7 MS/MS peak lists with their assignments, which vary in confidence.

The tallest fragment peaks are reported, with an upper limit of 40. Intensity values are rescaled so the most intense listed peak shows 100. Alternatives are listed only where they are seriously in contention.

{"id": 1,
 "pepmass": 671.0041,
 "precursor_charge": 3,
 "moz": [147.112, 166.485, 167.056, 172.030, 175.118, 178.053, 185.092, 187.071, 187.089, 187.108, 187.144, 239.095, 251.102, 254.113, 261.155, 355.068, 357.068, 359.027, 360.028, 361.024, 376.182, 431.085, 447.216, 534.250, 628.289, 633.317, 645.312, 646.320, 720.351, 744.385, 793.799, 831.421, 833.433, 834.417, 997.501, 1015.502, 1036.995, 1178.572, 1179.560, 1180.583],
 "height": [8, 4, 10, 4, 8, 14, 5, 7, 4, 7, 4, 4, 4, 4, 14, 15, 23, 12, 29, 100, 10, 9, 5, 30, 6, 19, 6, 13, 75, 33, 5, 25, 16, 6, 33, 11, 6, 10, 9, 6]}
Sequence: KSSENVVSPSYLSVSADNK
Certainty: 0.99
Ion assignments: y7 720.351, b7 744.385, y5 534.250, b8 831.421, y6 633.317, y8 833.433, y2 261.155, b10 1015.502, y3 376.182, b11 1178.572, y1 147.112, int VS 187.108, int AD 187.071, y11 1180.583, b6-NH3 628.289, b6 645.312, y4 447.216, int SP 185.092, int SY 251.102

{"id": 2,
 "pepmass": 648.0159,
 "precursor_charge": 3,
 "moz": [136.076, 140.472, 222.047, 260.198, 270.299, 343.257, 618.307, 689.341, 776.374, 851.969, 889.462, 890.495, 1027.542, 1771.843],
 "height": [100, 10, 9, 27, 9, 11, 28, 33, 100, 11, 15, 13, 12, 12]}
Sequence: IQKPIFYYLSAGEGDIK
Certainty: 0.90
Ion assignments: Y immonium 136.076, y8 776.374, y7 689.341, y6 618.307, y2 260.198, y9 889.462

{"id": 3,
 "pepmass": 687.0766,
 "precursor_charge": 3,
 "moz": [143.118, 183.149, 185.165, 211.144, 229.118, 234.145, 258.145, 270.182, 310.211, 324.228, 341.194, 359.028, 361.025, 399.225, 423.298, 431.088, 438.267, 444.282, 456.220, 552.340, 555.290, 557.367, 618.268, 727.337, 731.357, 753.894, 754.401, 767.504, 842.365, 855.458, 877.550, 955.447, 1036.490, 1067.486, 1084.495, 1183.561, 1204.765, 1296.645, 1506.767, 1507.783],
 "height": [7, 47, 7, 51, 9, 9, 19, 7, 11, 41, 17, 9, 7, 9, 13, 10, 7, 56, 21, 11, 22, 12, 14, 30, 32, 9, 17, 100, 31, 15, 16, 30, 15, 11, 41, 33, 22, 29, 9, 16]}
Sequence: GLVELSANAPLVQPILPLSK
Certainty: 0.90
Ion assignments: y7 767.504, y4 444.282, int PIL 324.228, y11 1204.765, y8-H2O 877.550, b9 855.458, y5 557.367, int PLV 310.211, y2 234.145, b4 399.225, b3 270.182, a2 143.118

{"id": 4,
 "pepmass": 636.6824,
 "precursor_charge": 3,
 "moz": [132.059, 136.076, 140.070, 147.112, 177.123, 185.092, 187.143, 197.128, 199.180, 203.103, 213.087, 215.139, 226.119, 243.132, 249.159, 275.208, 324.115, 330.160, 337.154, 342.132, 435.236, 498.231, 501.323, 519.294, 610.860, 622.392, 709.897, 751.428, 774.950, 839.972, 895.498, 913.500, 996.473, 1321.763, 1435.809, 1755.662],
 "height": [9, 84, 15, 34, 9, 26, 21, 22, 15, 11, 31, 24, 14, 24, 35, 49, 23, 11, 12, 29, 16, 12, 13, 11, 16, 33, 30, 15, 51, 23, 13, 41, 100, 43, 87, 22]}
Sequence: ETELNTLDKLEAYIKK
Certainty: 0.99
Ion assignments: y12 1435.809, Y immonium 136.076, y13 2+ 774.950, y2 275.208, y11 1321.763, y1 147.112, y5 622.392, b2-H2O 213.087, y12-NH3 2+ 709.897, b3-H2O 342.132, int TL 215.139, int EL 243.132, int TL-H2O 197.128, int TL-CO 187.143, y10 2+ 610.860, y6 751.428, a2 203.103

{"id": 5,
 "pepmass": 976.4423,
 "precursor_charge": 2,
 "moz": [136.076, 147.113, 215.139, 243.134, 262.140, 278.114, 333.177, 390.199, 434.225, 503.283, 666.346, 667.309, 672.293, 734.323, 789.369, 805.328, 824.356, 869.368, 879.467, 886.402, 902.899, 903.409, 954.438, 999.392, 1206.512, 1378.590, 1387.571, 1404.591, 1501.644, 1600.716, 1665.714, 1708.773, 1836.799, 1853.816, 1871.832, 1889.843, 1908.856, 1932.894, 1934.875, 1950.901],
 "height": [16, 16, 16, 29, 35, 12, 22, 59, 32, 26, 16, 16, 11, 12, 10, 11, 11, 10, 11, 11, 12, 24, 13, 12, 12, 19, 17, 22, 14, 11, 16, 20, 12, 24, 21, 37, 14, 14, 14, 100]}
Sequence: YIQTM[+15.9949]KAVM[+15.9949]DYDQADK
Certainty: 0.60
Ion assignments: y2 262.140, y3 333.177, y1 147.113, Y immonium 136.076, y15-NH3 2+ 886.402

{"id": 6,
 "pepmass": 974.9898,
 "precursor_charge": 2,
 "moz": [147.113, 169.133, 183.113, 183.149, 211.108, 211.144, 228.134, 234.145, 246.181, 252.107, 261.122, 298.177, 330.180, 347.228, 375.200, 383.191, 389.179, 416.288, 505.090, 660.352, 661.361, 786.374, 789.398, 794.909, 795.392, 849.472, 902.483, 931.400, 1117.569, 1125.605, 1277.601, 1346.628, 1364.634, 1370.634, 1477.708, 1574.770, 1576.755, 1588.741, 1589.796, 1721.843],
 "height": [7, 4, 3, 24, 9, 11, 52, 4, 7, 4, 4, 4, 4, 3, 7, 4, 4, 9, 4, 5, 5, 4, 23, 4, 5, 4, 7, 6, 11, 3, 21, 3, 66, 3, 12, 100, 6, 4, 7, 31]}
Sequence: LNFPISC[+58.0055]SQIEENGIVK
Certainty: 0.90
Ion assignments: y14 1574.770, y12 1364.634, b2 228.134, y15 1721.843, int PI-CO 183.149, y11 1277.601, y13 1477.708, int PI 211.144, b2-NH3 211.108, y4 416.288, y1 147.113, y2 246.181, b3 375.200, int PIS 298.177, y12-H2O 1346.628

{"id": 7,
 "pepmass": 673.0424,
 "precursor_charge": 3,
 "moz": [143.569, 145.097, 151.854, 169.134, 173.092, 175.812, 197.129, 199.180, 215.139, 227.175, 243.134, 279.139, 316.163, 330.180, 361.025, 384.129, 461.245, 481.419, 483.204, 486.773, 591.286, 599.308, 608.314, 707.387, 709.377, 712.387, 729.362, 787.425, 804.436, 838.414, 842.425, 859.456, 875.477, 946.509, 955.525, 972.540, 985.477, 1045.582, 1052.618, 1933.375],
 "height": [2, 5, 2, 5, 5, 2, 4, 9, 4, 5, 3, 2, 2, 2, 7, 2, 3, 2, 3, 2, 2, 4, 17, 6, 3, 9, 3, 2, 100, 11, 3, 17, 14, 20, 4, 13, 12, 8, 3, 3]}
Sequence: ILEENIFIVAAPVFQSAR
Certainty: 0.99
Ion assignments: y7 804.436, y9 946.509, y5 608.314, b7 859.456, y8 875.477, b8 972.540, a2 199.180, b6 712.387, y10 1045.582, y6 707.387, b2 227.175, int PV-CO 169.134, b5 599.308, int PV 197.129, int LE-CO 215.139, y4 461.245, int LE 243.134, b7-NH3 842.425, y3-NH3 316.163, y5-NH3 591.286

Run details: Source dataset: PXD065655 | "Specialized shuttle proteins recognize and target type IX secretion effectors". Source species: Flavobacterium johnsoniae. Cleavage enzyme: trypsin. The data come from Q Exactive Plus. Where isotope peaks gave a fragment's charge, it was converted to its singly charged m/z.